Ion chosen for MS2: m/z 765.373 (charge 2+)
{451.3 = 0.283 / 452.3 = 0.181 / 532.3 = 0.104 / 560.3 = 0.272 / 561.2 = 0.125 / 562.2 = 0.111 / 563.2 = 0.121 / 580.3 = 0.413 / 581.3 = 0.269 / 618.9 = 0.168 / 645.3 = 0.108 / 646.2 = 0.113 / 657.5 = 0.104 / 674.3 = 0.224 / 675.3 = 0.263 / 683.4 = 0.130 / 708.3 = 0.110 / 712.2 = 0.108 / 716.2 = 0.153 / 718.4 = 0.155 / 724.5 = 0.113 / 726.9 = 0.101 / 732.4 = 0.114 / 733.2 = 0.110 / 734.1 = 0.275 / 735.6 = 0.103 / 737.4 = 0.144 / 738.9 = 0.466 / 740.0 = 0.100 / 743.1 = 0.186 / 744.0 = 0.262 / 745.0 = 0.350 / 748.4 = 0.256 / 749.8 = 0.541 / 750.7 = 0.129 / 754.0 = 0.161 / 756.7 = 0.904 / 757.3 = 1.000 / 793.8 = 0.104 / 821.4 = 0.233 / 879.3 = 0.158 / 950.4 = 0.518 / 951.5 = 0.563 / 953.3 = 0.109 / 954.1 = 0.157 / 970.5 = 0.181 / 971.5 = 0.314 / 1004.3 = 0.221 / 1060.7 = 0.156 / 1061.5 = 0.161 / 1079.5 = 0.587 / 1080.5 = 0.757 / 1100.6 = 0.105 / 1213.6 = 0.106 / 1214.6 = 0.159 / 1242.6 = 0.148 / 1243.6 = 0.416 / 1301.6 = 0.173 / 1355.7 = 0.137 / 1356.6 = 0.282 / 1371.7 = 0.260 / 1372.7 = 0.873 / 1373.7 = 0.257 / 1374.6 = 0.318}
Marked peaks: 451.3 [y3 +YLR], 580.3 [y4 +E], 970.5 [y7 +NFE], 1213.6 [y9 +NE], 560.3 [b3 +[TMT6plex]-SNE], 674.3 [b4 +N], 821.4 [b5 +F], 950.4 [b6 +E], 1079.5 [b7 +E], 1242.6 [b8 +Y], 1355.7 [b9 +L], 1061.5 [b7-H2O], 532.3 [a3], 756.7 [parent-H2O(2+)], 757.3 [parent-NH3(2+)], 561.2 [b3 M+1]
Sequence: [TMT6plex]-SNENFEEYLR [near certain]
Intensity explained: 33%
Bond coverage: 8 of 9
Protein: Retinol-binding protein 1 (Rbp1, P02696)
Organism: Rattus norvegicus
Neutral mass: 1528.731 Da
Order not shown by the fragments: N2-E3

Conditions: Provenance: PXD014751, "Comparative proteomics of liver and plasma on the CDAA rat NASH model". Origin (species): Rattus norvegicus. Conditions of this sample: strain: Han Wistar (RjHan:WI); time: 12 weeks on diet; diet: CDAA and CSAA animals mixed in one TMT plex. The proteins underwent trypsin digestion. Precursors were fragmented using CID; instrument: Orbitrap Fusion Lumos. Expect fragment mass errors of up to 0.5 m/z.